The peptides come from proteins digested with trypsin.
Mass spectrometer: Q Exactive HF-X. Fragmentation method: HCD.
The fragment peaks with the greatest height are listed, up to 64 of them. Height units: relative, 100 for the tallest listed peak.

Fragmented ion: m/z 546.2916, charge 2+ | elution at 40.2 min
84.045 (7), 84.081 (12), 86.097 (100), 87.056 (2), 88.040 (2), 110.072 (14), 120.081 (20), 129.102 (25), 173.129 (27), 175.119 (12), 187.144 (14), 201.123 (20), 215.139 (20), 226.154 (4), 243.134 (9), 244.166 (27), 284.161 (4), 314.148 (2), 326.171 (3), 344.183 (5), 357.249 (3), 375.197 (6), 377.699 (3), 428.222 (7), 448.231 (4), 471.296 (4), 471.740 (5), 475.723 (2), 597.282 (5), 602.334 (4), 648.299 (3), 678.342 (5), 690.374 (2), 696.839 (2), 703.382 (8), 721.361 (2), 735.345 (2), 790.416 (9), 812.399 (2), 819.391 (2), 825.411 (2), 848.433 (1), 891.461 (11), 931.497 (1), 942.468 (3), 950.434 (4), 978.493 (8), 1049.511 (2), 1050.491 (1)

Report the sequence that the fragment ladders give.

With a charge of 2+, the precursor at m/z 546.2916 amounts to 1090.569 Da as a neutral molecule.

The y ladder begins at 19.018 (water plus a proton) and is read from the C-terminus:
y2 244.166: +225.148 = possibly K + P (order not shown)
y3 357.249: +113.083 = L/I
y4 471.296: +114.047 = N
y5 602.334: +131.038 = M
y6 703.382: +101.048 = T
y7 790.416: +87.034 = S
y8 891.461: +101.045 = T
y9 978.493: +87.032 = S
Remainder from the last y ion to MH+: 113.08 = L/I

Together the steps give LSTSTMNL(225.148 Da), with each open stretch written as its mass. L is written for L/I.

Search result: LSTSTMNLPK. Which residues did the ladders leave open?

225.148 Da is PK, whose residues add up to 225.148.
Calculated mass 1090.569 Da; observed 1090.569 Da.

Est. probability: 0.99
Peak assignments: 244.166 [y2]; 357.249 [y3]; 471.296 [y4]; 602.334 [y5]; 703.382 [y6]; 790.416 [y7]; 891.461 [y8]; 978.493 [y9]; 201.123 [b2]; 129.102 [y1-18]; 226.154 [y2-18]; 284.161 [b3-18]; 173.129 [a2]; 84.081 [immonium K-17]; 86.097 [immonium L/I]; 87.056 [immonium N]